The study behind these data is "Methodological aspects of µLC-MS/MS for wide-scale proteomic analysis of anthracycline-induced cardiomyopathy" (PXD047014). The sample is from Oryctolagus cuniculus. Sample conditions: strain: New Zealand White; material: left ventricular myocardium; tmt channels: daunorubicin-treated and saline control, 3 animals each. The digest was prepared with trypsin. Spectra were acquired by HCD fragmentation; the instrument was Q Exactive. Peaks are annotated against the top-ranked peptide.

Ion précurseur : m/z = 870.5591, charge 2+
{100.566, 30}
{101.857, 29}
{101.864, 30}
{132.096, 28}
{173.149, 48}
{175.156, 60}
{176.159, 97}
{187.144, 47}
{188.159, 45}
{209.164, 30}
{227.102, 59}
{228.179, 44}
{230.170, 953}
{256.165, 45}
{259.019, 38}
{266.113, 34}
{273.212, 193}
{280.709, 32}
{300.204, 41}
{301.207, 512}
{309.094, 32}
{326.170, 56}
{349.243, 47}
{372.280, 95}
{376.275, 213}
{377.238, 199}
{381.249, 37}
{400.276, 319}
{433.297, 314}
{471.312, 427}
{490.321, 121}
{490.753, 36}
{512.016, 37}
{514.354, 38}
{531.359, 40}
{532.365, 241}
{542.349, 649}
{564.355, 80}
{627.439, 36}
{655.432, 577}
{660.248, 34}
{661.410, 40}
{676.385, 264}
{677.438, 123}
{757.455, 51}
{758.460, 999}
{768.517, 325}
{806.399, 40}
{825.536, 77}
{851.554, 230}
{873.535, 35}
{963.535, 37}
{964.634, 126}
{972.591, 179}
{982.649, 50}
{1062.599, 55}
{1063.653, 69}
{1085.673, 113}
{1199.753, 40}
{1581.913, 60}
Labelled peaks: 376.28 [y1 +K(tmt)] | 433.30 [y2 +G] | 532.37 [y3 +V] | 661.41 [y4 +E] | 758.46 [y5 +P] | 972.59 [y7 +TI] | 1085.67 [y8 +L] | 301.21 [b1 +(tmt)-A] | 400.28 [b2 +V] | 471.31 [b3 +A] | 542.35 [b4 +A] | 655.43 [b5 +L] | 768.52 [b6 +L] | 982.65 [b8 +TI] | 514.35 [y3-H2O] | 851.55 [b7-H2O] | 964.63 [b8-H2O] | 273.21 [a1] | 372.28 [a2] | 627.44 [a5] | 227.10 [PE internal] | 256.17 [AAL internal] | 326.17 [PEV internal] | 230.17 [tag ion]
Putative peptide: (tmt)-AVAALLTIPEVGK(tmt) (prob. 99%)
Modified residues: a TMT 6/10/11-plex tag on the N-terminus and a TMT 6/10/11-plex tag on K13 | Theoretical neutral mass: 1739.0963 Da | Bond coverage: 11 of 12 | Source protein: Cullin associated and neddylation dissociated 2 (putative) (CAND2, A0A5F9DT47) | Residues: 1215-1227 | Protein's organism: Oryctolagus cuniculus